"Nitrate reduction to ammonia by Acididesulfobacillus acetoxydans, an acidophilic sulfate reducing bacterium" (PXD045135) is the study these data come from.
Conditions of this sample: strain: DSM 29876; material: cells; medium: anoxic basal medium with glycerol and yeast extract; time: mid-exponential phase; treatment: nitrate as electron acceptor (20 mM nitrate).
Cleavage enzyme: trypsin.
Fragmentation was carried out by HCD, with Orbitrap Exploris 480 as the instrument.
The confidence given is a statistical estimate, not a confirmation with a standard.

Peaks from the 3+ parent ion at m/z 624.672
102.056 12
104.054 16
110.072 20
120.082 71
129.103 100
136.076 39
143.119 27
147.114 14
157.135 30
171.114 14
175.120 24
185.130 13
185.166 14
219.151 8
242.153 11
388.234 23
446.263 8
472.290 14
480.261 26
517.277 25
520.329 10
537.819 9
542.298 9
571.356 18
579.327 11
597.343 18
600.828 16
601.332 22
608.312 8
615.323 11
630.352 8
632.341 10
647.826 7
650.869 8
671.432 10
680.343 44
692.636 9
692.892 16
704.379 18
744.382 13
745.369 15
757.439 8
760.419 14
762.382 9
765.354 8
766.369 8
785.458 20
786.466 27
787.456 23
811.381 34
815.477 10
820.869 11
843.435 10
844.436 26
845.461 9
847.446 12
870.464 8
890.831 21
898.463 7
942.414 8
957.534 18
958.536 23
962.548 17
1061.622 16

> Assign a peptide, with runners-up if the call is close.
AVVLHPPTFVMYEAAAR
Assignment confidence: 99%

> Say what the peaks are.
102.056: imm E
104.054: imm M
110.072: imm H
120.082: imm F
136.076: imm Y
143.119: a2
171.114: b2
175.120: y1
388.234: y4
517.277: y5
520.329: b5
542.298: int PPTFV
680.343: y6
745.369: y13^2
811.381: y7
815.477: b8
962.548: b9
1061.622: b10

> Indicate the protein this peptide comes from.
Histidinol-phosphate aminotransferase (hisC, A0A8S0W986), residues 108 to 124.